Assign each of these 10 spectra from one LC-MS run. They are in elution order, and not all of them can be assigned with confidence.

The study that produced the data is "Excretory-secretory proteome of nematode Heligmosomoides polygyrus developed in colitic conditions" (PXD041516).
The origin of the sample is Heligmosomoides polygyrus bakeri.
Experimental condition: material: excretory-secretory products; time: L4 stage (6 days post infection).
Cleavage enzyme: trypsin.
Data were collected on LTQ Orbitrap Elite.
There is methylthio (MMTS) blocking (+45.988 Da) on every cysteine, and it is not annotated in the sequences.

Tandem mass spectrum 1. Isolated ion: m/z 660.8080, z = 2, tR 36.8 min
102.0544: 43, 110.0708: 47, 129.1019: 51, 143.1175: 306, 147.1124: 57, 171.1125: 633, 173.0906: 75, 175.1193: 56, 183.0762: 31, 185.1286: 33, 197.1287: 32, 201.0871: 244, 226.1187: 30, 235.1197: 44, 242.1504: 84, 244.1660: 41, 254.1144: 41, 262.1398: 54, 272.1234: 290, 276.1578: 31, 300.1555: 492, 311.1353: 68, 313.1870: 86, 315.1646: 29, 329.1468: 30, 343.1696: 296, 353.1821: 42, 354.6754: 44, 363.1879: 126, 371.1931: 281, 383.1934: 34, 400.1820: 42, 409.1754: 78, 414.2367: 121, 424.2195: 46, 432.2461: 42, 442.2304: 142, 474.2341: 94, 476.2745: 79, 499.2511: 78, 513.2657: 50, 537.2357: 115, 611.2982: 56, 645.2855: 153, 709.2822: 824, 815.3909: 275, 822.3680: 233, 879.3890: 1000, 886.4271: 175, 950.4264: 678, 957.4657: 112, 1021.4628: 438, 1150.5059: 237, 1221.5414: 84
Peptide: VAEAAGLGDQM[Oxidation]DK (0.99)
Measured neutral mass: 1319.601 Da
Fragment ions:
mz,ion
147.1124,y1
262.1398,y2
409.1754,y3
537.2357,y4
709.2822,y6
822.3680,y7
879.3890,y8
950.4264,y9
1021.4628,y10
1150.5059,y11
1221.5414,y12
171.1125,b2
300.1555,b3
371.1931,b4
442.2304,b5
499.2511,b6
129.1019,y1-H2O
645.2855,y6-CH4SO
815.3909,y8-CH4SO
886.4271,y9-CH4SO
957.4657,y10-CH4SO
353.1821,b4-H2O
424.2195,b5-H2O
143.1175,a2
414.2367,a5
173.0906,int. AE-CO
183.0762,int. AE-H2O
201.0871,int. AE
242.1504,int. AGL
254.1144,int. AEA-H2O
272.1234,int. AEA
313.1870,int. AAGL
329.1468,int. EAAG
102.0544,imm. E

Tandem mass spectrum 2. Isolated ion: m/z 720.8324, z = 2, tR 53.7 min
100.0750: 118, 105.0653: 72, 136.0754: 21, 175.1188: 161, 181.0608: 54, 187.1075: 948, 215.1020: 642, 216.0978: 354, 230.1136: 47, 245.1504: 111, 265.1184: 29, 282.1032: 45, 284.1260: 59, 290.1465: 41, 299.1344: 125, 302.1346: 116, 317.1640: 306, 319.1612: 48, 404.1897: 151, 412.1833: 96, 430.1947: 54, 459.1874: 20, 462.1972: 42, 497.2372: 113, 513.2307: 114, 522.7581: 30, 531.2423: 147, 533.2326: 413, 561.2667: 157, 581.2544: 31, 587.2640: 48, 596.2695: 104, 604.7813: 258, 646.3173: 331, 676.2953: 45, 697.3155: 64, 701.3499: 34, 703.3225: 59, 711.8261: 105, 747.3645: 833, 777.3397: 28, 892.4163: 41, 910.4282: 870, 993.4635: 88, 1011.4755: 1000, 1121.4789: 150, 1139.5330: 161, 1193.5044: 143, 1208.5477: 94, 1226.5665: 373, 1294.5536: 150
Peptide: DVSQTYTIENDR (0.99)
Measured neutral mass: 1439.650 Da
Fragment ions:
mz,ion
175.1188,y1
290.1465,y2
404.1897,y3
533.2326,y4
646.3173,y5
747.3645,y6
910.4282,y7
1011.4755,y8
1139.5330,y9
1226.5665,y10
215.1020,b2
302.1346,b3
430.1947,b4
531.2423,b5
892.4163,y7-H2O
993.4635,y8-H2O
497.2372,y8-H2O 2+
561.2667,y9-H2O 2+
1208.5477,y10-H2O
604.7813,y10-H2O 2+
284.1260,b3-H2O
412.1833,b4-H2O
513.2307,b5-H2O
676.2953,b6-H2O
777.3397,b7-H2O
187.1075,a2
711.8261,precursor-H2O 2+
216.0978,int. SQ
230.1136,int. QT
265.1184,int. TY
136.0754,imm. Y

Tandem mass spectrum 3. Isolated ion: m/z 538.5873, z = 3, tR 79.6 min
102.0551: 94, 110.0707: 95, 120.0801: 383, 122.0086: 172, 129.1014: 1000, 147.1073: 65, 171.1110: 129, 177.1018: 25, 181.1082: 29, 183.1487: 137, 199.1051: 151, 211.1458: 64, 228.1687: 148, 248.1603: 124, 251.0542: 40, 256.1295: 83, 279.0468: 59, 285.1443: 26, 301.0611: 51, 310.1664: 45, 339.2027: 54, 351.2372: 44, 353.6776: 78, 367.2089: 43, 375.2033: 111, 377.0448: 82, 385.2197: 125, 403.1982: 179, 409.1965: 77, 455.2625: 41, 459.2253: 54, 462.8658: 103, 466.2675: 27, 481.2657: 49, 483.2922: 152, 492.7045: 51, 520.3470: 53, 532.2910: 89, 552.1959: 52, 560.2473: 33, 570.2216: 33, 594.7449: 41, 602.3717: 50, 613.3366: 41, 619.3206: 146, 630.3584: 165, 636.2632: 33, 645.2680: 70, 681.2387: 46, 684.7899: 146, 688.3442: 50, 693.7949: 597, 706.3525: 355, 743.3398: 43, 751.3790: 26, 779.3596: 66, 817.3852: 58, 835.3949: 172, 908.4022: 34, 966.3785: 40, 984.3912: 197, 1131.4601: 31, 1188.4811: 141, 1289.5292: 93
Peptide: KVPTGFCESSFHTK (0.99)
Measured neutral mass: 1612.740 Da
Fragment ions:
mz,ion
248.1603,y2
385.2197,y3
532.2910,y4
619.3206,y5
310.1664,y5 2+
706.3525,y6
353.6776,y6 2+
835.3949,y7
984.3912,y8
492.7045,y8 2+
1131.4601,y9
1188.4811,y10
594.7449,y10 2+
1289.5292,y11
645.2680,y11 2+
693.7949,y12 2+
462.8658,y12 3+
228.1687,b2
483.2922,b5
630.3584,b6
779.3596,b7
908.4022,b8
129.1014,y1-H2O
367.2089,y3-H2O
688.3442,y6-H2O
817.3852,y7-H2O
409.1965,y7-H2O 2+
966.3785,y8-H2O
636.2632,y11-H2O 2+
684.7899,y12-H2O 2+
211.1458,b2-NH3
466.2675,b5-NH3
613.3366,b6-NH3
251.0542,int. CE-CO
256.1295,int. PTG
279.0468,int. CE
403.1982,int. PTGF
552.1959,int. PTGFC
681.2387,int. PTGFCE
102.0551,imm. E
110.0707,imm. H
120.0801,imm. F

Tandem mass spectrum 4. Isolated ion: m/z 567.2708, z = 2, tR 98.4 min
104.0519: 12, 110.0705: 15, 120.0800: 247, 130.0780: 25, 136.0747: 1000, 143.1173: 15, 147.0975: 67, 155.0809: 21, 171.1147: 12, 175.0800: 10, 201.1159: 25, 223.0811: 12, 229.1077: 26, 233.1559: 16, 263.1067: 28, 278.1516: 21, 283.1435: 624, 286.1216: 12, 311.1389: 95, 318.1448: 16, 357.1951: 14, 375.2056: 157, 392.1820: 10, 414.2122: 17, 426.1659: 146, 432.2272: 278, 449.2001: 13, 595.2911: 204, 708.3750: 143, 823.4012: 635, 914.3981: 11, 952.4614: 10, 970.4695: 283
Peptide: YFDLYGPMK (0.99)
Measured neutral mass: 1132.527 Da
Fragment ions:
mz,ion
278.1516,y2
375.2056,y3
432.2272,y4
595.2911,y5
708.3750,y6
823.4012,y7
970.4695,y8
311.1389,b2
426.1659,b3
357.1951,y3-H2O
952.4614,y8-H2O
283.1435,a2
155.0809,int. GP
286.1216,int. GPM
318.1448,int. YGP
392.1820,int. DLY
449.2001,int. DLYG
104.0519,imm. M
120.0800,imm. F
136.0747,imm. Y

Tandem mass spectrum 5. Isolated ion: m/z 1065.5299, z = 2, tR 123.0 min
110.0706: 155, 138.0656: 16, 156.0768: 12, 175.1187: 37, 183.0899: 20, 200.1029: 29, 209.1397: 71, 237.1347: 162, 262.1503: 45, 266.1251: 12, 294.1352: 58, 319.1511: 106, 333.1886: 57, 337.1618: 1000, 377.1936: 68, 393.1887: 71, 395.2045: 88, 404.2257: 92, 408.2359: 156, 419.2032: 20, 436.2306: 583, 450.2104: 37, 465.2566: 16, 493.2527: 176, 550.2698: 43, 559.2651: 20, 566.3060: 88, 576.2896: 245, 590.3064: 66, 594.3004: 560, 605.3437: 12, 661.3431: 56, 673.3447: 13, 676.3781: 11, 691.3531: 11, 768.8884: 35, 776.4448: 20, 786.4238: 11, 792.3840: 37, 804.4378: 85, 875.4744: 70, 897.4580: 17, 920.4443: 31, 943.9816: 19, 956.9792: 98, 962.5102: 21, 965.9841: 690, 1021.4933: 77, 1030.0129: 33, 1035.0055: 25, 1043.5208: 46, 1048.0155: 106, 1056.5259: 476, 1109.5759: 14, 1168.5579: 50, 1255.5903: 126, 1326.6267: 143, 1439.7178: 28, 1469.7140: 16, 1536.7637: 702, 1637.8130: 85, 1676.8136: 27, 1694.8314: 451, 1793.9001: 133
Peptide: AQHVGTPIASFTQMAWAASR (0.99)
Measured neutral mass: 2129.045 Da
Fragment ions:
mz,ion
175.1187,y1
262.1503,y2
333.1886,y3
404.2257,y4
590.3064,y5
661.3431,y6
792.3840,y7
920.4443,y8
1021.4933,y9
1168.5579,y10
1255.5903,y11
1326.6267,y12
1439.7178,y13
1536.7637,y14
768.8884,y14 2+
1637.8130,y15
1694.8314,y16
1793.9001,y17
897.4580,y17 2+
965.9841,y18 2+
1030.0129,y19 2+
200.1029,b2
337.1618,b3
436.2306,b4
493.2527,b5
594.3004,b6
691.3531,b7
804.4378,b8
875.4744,b9
962.5102,b10
1109.5759,b11
1469.7140,b14
1676.8136,y16-H2O
956.9792,y18-H2O 2+
319.1511,b3-H2O
419.2032,b4-NH3
576.2896,b6-H2O
673.3447,b7-H2O
786.4238,b8-H2O
408.2359,a4
465.2566,a5
566.3060,a6
776.4448,a8
1056.5259,precursor-H2O 2+
209.1397,int. HV-CO
237.1347,int. HV
266.1251,int. QH
395.2045,int. HVGT
110.0706,imm. H

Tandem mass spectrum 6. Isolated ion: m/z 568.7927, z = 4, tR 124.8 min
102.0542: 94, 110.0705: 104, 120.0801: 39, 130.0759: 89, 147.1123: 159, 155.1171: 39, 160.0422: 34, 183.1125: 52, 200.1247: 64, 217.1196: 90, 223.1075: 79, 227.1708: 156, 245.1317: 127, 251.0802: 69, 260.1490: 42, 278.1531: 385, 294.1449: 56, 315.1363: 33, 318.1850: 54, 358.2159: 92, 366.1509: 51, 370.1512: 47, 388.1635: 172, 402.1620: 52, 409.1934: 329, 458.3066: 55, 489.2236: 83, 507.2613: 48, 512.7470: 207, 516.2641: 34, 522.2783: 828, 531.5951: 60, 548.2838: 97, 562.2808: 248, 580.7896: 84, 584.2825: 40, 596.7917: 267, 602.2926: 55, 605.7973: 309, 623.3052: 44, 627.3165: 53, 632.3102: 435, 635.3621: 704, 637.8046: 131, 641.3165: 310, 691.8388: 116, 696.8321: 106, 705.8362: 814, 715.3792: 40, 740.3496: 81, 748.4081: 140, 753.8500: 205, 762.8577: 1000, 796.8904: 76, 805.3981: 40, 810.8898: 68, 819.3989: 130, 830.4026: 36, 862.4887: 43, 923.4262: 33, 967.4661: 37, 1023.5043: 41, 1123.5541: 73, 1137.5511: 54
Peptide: SYHTLIDHGVSAENIILMMK (0.99)
Measured neutral mass: 2271.142 Da
Fragment ions:
mz,ion
147.1123,y1
278.1531,y2
409.1934,y3
522.2783,y4
635.3621,y5
318.1850,y5 2+
862.4887,y7
388.1635,b3
602.2926,b5
715.3792,b6
830.4026,b7
967.4661,b8
512.7470,b9 2+
1123.5541,b10
562.2808,b10 2+
605.7973,b11 2+
641.3165,b12 2+
705.8362,b13 2+
762.8577,b14 2+
819.3989,b15 2+
370.1512,b3-H2O
584.2825,b5-H2O
596.7917,b11-H2O 2+
632.3102,b12-H2O 2+
696.8321,b13-H2O 2+
753.8500,b14-H2O 2+
810.8898,b15-NH3 2+
223.1075,a2
245.1317,int. LM
358.2159,int. ILM
402.1620,int. SAEN
102.0542,imm. E
110.0705,imm. H

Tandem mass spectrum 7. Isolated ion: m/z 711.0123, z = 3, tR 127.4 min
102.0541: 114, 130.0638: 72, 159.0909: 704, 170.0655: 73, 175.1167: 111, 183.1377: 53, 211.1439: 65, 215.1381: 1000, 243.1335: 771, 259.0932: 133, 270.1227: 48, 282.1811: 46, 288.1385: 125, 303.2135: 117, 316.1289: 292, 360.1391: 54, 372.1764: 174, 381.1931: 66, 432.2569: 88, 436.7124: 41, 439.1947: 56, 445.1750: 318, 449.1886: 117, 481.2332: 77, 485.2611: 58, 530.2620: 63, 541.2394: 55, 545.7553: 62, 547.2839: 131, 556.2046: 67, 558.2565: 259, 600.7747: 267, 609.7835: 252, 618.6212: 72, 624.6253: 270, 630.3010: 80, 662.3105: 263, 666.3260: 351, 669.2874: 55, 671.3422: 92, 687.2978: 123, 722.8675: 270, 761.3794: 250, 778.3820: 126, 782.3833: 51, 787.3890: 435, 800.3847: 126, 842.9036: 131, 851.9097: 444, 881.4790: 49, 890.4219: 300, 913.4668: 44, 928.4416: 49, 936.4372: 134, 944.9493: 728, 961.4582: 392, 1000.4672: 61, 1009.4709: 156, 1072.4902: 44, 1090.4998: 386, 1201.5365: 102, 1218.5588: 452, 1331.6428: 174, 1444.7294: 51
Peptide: LEWEELIQEAEVDDEKR (0.99)
Measured neutral mass: 2130.015 Da
Fragment ions:
mz,ion
175.1167,y1
303.2135,y2
432.2569,y3
547.2839,y4
662.3105,y5
761.3794,y6
381.1931,y6 2+
890.4219,y7
961.4582,y8
481.2332,y8 2+
1090.4998,y9
545.7553,y9 2+
1218.5588,y10
609.7835,y10 2+
1331.6428,y11
666.3260,y11 2+
1444.7294,y12
722.8675,y12 2+
787.3890,y13 2+
851.9097,y14 2+
944.9493,y15 2+
630.3010,y15 3+
1009.4709,y16 2+
243.1335,b2
558.2565,b4
687.2978,b5
800.3847,b6
913.4668,b7
530.2620,y4-NH3
436.7124,y7-H2O 2+
1072.4902,y9-H2O
1201.5365,y10-NH3
600.7747,y10-H2O 2+
778.3820,y13-H2O 2+
842.9036,y14-H2O 2+
936.4372,y15-NH3 2+
1000.4672,y16-H2O 2+
669.2874,b5-H2O
215.1381,a2
259.0932,int. EE
316.1289,int. EW
372.1764,int. EEL
445.1750,int. EWE
485.2611,int. EELI
102.0541,imm. E
159.0909,imm. W

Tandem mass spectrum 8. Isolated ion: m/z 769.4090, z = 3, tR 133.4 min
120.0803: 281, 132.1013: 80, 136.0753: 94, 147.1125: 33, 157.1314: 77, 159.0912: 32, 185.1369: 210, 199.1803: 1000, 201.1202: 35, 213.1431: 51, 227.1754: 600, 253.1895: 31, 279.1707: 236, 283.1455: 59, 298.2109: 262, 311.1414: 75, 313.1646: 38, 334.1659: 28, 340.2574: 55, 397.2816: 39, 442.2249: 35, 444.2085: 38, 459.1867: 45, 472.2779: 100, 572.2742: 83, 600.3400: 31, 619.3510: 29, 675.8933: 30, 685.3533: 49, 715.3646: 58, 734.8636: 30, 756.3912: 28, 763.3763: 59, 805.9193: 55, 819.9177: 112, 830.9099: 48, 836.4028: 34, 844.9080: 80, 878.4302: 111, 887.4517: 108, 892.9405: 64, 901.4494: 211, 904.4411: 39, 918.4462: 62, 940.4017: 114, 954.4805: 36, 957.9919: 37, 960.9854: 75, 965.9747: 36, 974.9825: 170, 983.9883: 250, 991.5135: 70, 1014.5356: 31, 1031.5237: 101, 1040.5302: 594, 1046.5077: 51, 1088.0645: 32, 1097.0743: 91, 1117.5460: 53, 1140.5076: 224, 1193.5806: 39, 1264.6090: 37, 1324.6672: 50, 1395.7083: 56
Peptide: IILSDQQLAGNHKFEGLYFI (0.90)
Measured neutral mass: 2305.205 Da
Fragment ions:
mz,ion
132.1013,y1
279.1707,y2
1324.6672,y11
1395.7083,y12
983.9883,y17 2+
1040.5302,y18 2+
1097.0743,y19 2+
227.1754,b2
340.2574,b3
1014.5356,b18 2+
1088.0645,b19 2+
974.9825,y17-H2O 2+
1031.5237,y18-H2O 2+
199.1803,a2
283.1455,int. YF-CO
311.1414,int. YF
444.2085,int. LSDQ
459.1867,int. SDQQ
120.0803,imm. F
136.0753,imm. Y

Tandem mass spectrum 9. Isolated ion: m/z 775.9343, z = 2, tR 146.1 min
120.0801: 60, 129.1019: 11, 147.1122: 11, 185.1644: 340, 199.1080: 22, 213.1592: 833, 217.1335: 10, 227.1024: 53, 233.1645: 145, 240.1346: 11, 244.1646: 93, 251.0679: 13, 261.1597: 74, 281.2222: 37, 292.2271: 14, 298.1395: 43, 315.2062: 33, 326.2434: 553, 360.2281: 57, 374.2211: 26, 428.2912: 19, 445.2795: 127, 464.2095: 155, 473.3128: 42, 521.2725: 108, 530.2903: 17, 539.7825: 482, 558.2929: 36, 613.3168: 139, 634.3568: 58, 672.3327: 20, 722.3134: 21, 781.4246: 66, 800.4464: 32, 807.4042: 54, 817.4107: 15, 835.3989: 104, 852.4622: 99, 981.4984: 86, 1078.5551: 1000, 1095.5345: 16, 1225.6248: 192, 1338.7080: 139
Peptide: LVLFPEAFIGGYPK (0.99)
Measured neutral mass: 1549.854 Da
Fragment ions:
mz,ion
147.1122,y1
244.1646,y2
521.2725,y5
634.3568,y6
781.4246,y7
852.4622,y8
981.4984,y9
1078.5551,y10
539.7825,y10 2+
1225.6248,y11
613.3168,y11 2+
1338.7080,y12
213.1592,b2
326.2434,b3
473.3128,b4
129.1019,y1-H2O
185.1644,a2
199.1080,int. PE-CO
227.1024,int. PE
233.1645,int. LF-CO
261.1597,int. LF
298.1395,int. PEA
360.2281,int. VLF
558.2929,int. PEAFI
120.0801,imm. F

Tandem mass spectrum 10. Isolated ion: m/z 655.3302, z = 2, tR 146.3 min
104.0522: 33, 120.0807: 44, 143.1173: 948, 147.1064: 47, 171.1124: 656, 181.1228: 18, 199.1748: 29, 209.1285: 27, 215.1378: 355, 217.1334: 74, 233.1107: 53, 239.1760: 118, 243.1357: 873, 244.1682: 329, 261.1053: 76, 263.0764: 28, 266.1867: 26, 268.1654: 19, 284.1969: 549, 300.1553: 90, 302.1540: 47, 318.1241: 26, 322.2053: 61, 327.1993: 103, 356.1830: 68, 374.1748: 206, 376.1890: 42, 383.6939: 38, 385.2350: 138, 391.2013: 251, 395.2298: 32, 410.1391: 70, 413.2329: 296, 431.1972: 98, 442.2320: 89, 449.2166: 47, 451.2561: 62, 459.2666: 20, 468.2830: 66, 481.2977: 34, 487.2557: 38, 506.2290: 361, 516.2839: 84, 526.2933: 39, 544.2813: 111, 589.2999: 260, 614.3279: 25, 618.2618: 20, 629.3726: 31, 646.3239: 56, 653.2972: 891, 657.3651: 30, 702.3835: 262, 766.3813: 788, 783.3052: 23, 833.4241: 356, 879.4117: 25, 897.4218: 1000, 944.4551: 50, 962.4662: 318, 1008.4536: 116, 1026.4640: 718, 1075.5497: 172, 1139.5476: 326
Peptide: GILEMLFDM[Oxidation]PK (0.80) or GLLEMLFDM[Oxidation]PK (0.20)
Measured neutral mass: 1308.646 Da
Fragment ions (top candidate):
mz,ion
244.1682,y2
391.2013,y3
506.2290,y4
653.2972,y5
766.3813,y6
383.6939,y6 2+
897.4218,y7
449.2166,y7 2+
1026.4640,y8
1139.5476,y9
171.1124,b2
284.1969,b3
544.2813,b5
657.3651,b6
374.1748,y3-NH3
442.2320,y4-CH4SO
589.2999,y5-CH4SO
702.3835,y6-CH4SO
833.4241,y7-CH4SO
879.4117,y7-H2O
962.4662,y8-CH4SO
1008.4536,y8-H2O
1075.5497,y9-CH4SO
266.1867,b3-H2O
395.2298,b4-H2O
143.1173,a2
516.2839,a5
629.3726,a6
646.3239,precursor-H2O 2+
215.1378,int. LE-CO
243.1357,int. LE
376.1890,int. LFD
410.1391,int. FDM[Oxidation]
487.2557,int. ILEM
104.0522,imm. M
120.0807,imm. F